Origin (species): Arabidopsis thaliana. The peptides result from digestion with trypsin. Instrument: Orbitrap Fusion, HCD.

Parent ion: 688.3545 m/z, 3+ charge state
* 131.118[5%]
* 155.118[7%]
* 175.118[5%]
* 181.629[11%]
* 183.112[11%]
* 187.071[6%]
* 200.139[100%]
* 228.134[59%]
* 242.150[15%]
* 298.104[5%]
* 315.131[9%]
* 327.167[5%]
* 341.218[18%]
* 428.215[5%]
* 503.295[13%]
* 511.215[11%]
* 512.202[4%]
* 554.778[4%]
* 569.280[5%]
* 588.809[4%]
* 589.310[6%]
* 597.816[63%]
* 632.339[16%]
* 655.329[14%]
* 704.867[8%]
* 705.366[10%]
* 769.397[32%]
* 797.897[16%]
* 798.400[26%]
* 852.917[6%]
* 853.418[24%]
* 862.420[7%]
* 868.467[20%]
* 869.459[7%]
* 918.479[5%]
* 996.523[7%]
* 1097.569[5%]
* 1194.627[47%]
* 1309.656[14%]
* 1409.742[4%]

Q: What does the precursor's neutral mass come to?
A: In daltons, 2062.042, from (m/z − 1.00728) × 3.

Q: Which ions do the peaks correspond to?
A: 175.118 = y1 +R, 503.295 = y4 +SLQ, 632.339 = y5 +E, 769.397 = y6 +H, 868.467 = y7 +V, 996.523 = y8 +Q, 1097.569 = y9 +T, 1194.627 = y10 +P, 597.816 = y10^2, 1309.656 = y11 +D, 704.867 = y12^2 +V, 797.897 = y14^2 +GE, 918.479 = y16^2 +IQ, 228.134 = b2 +NI, 341.218 = b3 +I, 588.809 = y10-18^2, 589.310 = y10-17^2, 852.917 = y15-18^2, 853.418 = y15-17^2, 200.139 = a2, 187.071 = int GE, 242.150 = int IQ, 315.131 = int QGE, 327.167 = int PTQ, 428.215 = int IQGE, 705.366 = y12^2 M+1, 798.400 = y14^2 M+1

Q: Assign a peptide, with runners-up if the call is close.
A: NIIQGEVDPTQVHESLQR (confidence 99%)